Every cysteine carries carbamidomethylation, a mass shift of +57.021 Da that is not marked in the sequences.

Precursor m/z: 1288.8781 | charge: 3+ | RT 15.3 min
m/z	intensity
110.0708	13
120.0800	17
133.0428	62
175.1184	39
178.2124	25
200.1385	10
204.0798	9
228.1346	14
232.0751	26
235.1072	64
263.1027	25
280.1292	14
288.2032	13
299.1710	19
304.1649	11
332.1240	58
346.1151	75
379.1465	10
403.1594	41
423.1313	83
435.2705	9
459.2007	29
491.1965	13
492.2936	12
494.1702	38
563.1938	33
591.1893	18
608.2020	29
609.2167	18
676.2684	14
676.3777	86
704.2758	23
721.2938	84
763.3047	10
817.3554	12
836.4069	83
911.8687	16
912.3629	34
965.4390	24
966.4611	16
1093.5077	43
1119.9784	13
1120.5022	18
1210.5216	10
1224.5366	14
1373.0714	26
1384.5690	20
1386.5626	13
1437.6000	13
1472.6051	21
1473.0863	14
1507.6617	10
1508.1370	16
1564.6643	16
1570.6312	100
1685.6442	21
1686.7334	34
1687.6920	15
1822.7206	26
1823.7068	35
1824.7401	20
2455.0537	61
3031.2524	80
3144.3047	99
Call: DFCANILSAESSDSEGFVIHDGECMQECPSGFIR (secure, 99%)
Modified residues: only the fixed ones
Calculated monoisotopic mass: 3863.6172 Da
Mass error: -1.2 ppm
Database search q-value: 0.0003
Labelled peaks:
1570.6312 y13
3144.3047 y28
676.3777 y6
721.2938 b6
836.4069 y7
423.1313 b3
3031.2524 y27
346.1151 internal-CAN
235.1072 a2
133.0428 immonium C(cam)
2455.0537 y21
1093.5077 y9
175.1184 y1
494.1702 b4
912.3629 y15++ isotope
608.2020 b5
459.2007 internal-CANI
232.0751 internal-CA
1822.7206 y15
263.1027 b2
965.4390 y8
704.2758 b6-NH3
1472.6051 y26++
1685.6442 y14
1384.5690 y11
299.1710 internal-ANI
591.1893 b5-NH3
120.0800 immonium F
911.8687 y15++
228.1346 internal-NI
1224.5366 y10
288.2032 y2
1119.9784 y19++
1386.5626 b25++
110.0708 immonium H
492.2936 y4
817.3554 b7-NH3
304.1649 internal-GFV
200.1385 internal-NI-CO
435.2705 y3
204.0798 internal-CA-CO

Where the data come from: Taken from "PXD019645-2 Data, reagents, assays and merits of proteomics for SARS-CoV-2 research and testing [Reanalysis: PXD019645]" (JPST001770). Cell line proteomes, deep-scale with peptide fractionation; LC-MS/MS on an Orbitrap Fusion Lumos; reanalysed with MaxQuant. Proteins were digested with trypsin. Instrument | Orbitrap Fusion Lumos.